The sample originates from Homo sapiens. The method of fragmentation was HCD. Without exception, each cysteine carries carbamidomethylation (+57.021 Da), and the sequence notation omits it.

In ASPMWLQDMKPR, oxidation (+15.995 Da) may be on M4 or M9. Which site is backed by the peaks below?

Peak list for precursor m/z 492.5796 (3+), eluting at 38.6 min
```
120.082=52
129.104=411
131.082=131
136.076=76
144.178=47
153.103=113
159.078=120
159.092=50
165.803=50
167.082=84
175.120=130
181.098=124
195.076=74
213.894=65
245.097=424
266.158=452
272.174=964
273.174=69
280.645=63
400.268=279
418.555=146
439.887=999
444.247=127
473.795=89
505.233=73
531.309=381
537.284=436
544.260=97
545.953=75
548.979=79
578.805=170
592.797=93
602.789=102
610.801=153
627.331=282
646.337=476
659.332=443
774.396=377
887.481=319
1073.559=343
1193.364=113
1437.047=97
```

For y4^2 at 266.158, y8^2 at 537.284 and y5 at 646.337, M4 gives a match and placement on M9 gives none. The peptide is ASPM[Oxidation]WLQDMKPR, with the modification on M4.

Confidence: 99%
Peak assignments:
a2	131.082
b2	159.078
immonium W	159.092
y1	175.120
internal PM[Oxidation]	245.097
y4^2	266.158
y2	272.174
y3	400.268
y10^3	439.887
y7^2	444.247
y4	531.309
y8^2	537.284
internal PM[Oxidation]WL	544.260
y9-CH4SO^2	578.805
y9^2	610.801
y10-CH4SO^2	627.331
y5	646.337
y10^2	659.332
y6	774.396
y7	887.481
y8	1073.559